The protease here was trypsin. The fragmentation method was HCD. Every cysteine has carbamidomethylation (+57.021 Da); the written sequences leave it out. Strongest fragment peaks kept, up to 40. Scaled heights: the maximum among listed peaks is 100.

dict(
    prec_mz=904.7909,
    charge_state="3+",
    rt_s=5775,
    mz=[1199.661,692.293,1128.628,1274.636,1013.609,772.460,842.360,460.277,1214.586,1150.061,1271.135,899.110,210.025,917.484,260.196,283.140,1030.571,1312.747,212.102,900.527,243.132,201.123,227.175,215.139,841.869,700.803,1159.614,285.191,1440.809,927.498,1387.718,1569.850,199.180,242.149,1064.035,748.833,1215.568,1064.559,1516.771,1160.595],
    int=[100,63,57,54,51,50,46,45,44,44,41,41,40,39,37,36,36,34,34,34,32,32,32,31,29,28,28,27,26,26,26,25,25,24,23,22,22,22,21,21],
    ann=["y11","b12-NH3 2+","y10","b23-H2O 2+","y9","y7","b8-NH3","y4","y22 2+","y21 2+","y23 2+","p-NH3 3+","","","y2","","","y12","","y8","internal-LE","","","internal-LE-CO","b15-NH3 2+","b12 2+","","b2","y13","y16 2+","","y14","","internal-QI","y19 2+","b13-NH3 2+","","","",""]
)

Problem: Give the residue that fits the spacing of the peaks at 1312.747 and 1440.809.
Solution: A residue mass of 128.059, that of glutamine (Q), matches the observed gap of 128.062.

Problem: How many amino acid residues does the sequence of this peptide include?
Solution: 24 residues in total.

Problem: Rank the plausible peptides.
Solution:
  [Carbamyl]-KLEGDASDFHEQIADLQAQIAELK (prob. 0.99)

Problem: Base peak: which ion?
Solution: The m/z 1199.661 peak is y11, meaning the last 11 residues (ADLQAQIAELK), charge 1+.

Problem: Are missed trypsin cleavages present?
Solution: The sequence shows 1: after K1.